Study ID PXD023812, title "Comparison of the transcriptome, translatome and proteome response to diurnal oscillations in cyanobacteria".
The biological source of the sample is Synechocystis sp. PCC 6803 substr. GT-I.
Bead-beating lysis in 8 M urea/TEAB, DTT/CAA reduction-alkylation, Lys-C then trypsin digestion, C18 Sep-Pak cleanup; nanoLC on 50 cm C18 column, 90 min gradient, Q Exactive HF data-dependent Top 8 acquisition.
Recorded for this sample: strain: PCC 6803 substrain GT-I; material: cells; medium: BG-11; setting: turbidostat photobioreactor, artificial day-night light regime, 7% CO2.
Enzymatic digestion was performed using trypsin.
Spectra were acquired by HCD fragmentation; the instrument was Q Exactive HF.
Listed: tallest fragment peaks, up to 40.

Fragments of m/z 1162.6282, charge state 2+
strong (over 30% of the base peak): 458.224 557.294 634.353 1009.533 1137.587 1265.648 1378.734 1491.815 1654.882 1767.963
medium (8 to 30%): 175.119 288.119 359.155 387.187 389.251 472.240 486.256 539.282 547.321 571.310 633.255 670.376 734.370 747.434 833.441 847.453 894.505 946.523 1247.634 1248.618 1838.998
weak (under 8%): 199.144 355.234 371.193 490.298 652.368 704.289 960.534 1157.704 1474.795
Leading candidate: VVTDAALYLLQQDFLSGTTIR (confidence 99%)
PTMs: none; Explained intensity: 87%; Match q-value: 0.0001; From protein: Glucose dehydrogenase (gdh, P73684); Protein's organism: Synechocystis sp.; Precursor neutral mass: 2323.242 Da; Order not fixed by the main ion series: T3-A5, T19-I20
Assignments: 175.119 y_1; 389.251 y_3; 490.298 y_4; 547.321 y_5; 634.353 y_6; 747.434 y_7; 894.505 y_8; 1009.533 y_9; 1137.587 y_10; 1265.648 y_11; 1378.734 y_12; 1491.815 y_13; 1654.882 y_14; 1767.963 y_15; 1838.998 y_16; 199.144 b_2; 486.256 b_5; 557.294 b_6; 670.376 b_7; 833.441 b_8; 946.523 b_9; 1247.634 y_11-H2O; 1248.618 y_11-NH3; 1474.795 y_13-NH3; 539.282 b_6-H2O; 652.368 b_7-H2O; 288.119 int TDA; 355.234 int LLQ; 359.155 int TDAA; 371.193 int DAAL; 387.187 int VTDA